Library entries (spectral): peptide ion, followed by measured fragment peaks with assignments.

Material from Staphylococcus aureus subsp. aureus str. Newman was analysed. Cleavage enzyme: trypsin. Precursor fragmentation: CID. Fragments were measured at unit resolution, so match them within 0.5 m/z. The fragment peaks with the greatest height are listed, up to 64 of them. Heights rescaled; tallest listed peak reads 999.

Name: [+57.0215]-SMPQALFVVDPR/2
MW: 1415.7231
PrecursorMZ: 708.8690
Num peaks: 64
272.15 285 y(2)
387.24 79 y(3)
446.22 68
486.32 71 y(4)
547.20 54
571.50 999 y(10)²⁺
572.37 47 b(5)
585.46 103 y(5)
594.47 76
636.16 140
637.05 45
642.39 73
643.42 50
660.40 56
668.25 69
674.03 130
678.15 47
681.13 56
682.14 50
685.41 100 b(6)
687.76 100
688.74 57
691.38 107
695.50 73
697.01 147
697.93 56
700.03 156 precursor-H2O²⁺
732.53 157 y(6)
733.51 59 y(6) 13C
738.84 44
739.95 60
757.45 171
758.47 58
789.98 43
800.90 92
810.94 46
828.61 63 y(7)-NH3
832.52 71 b(7)
833.64 43 b(7) 13C
845.51 55 y(7)
847.58 60
870.52 205
871.53 117
897.93 156
904.67 50
916.56 53 y(8)
917.65 82
924.69 89
931.59 271 b(8)
932.65 139 b(8) 13C
933.54 344
934.14 81
953.41 62
954.47 152
955.39 43
962.40 50
1025.43 68
1030.67 107 b(9)
1031.64 61 b(9) 13C
1141.68 461 y(10)
1142.69 201 y(10) 13C
1145.64 85 b(10)
1146.69 66 b(10) 13C
1188.54 175
Reliability: 0.85